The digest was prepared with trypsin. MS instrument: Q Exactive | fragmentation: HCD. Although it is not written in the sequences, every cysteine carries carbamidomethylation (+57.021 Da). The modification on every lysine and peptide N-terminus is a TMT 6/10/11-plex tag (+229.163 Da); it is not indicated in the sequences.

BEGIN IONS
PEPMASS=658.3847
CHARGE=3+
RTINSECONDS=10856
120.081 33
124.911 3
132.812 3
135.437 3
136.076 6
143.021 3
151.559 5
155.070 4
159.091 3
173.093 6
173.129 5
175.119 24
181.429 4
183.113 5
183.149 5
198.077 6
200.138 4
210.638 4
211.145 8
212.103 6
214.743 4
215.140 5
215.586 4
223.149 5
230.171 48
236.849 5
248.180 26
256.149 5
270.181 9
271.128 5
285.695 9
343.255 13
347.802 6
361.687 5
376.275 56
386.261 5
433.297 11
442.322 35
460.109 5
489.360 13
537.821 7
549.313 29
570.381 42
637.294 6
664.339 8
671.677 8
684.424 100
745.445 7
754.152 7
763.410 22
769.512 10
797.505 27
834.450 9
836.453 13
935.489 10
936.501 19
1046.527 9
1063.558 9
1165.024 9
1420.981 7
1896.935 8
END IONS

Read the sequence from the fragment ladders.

The precursor sits at m/z 658.3847 with charge 3+, so the neutral mass is 1972.132 Da.

Series: y; read from: C-terminus; start: water plus a proton (19.018):
y1 175.119: +156.101 = R
y ion 549.313: +374.194 = an unresolved gap
y ion 664.339: +115.026 = D
y ion 763.410: +99.071 = V
y ion 834.450: +71.040 = A
y ion 935.489: +101.039 = T
y ion 1063.558: +128.069 = Q
Beyond the last y ion, up to the whole peptide (MH+): 909.58 = an unresolved gap

We read the b series from the N-terminus, starting from a proton (1.007):
b1 343.255: +342.248 = L/I with the terminal +229.16
b2 442.322: +99.067 = V
b3 570.381: +128.059 = Q
b4 684.424: +114.043 = N
b5 797.505: +113.081 = L/I

b 797.505 plus y 1063.558 differs from the neutral mass plus two protons by 113.08 = L/I

Putting the steps together: LVQNLLQTAVD(374.194 Da)R. This is not a full sequence. Read L as L or I.

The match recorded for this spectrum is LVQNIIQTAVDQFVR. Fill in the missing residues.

The gap of 374.194 is QFV, calculated 374.195.
Total: 1972.131 Da calculated, 1972.132 Da from the precursor.

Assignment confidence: 0.99
Fragment annotation: 684.424 is b4, 230.171 is whole tag, 570.381 is b3, 442.322 is b2, 120.081 is imm. F, 549.313 is y4, 797.505 is b5, 175.119 is y1, 763.410 is y6, 343.255 is b1, 769.512 is a5, 935.489 is y8, 834.450 is y7, 1046.527 is y9-NH3, 1063.558 is y9, 664.339 is y5, 173.093 is internal-TA